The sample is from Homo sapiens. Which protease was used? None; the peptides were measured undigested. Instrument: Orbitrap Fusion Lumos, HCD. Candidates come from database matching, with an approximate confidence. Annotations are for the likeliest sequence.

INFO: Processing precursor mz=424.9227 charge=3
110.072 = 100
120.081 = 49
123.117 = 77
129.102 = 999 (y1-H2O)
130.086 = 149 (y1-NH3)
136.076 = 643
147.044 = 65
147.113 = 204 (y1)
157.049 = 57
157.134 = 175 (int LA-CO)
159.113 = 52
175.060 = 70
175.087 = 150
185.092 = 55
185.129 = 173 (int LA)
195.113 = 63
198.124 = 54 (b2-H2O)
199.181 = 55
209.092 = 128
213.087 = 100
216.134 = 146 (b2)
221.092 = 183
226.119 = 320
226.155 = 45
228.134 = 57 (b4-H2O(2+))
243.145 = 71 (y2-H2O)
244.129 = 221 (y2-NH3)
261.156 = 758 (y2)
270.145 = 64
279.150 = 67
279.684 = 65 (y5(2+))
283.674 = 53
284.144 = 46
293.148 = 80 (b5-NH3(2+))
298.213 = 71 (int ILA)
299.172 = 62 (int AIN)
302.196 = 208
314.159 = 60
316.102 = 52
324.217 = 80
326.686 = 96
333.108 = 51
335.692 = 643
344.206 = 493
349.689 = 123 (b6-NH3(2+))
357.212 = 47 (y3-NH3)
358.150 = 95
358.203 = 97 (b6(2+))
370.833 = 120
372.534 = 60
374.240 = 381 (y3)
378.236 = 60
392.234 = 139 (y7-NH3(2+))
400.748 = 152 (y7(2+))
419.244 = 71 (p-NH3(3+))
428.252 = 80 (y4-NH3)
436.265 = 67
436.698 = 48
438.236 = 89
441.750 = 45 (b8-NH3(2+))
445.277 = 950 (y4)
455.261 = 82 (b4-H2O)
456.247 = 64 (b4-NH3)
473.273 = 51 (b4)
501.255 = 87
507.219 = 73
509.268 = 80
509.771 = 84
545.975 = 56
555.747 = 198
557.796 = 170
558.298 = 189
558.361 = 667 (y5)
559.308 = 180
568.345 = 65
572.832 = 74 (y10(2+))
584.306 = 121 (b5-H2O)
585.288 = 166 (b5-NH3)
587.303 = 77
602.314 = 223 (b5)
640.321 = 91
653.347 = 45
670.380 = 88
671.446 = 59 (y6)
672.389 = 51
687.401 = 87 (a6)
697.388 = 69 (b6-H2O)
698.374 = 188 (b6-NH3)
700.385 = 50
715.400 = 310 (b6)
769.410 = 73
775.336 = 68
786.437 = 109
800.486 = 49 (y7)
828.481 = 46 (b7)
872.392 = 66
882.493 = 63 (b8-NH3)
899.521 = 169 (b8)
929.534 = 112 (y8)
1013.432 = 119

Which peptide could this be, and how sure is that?
KSKEEILAINK
Probability correct: 99%

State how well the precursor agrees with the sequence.
The calculated m/z is 424.9222, so the error is +1.1 ppm.

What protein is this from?
Cocaine esterase (CES2, O00748), residues 295 to 305.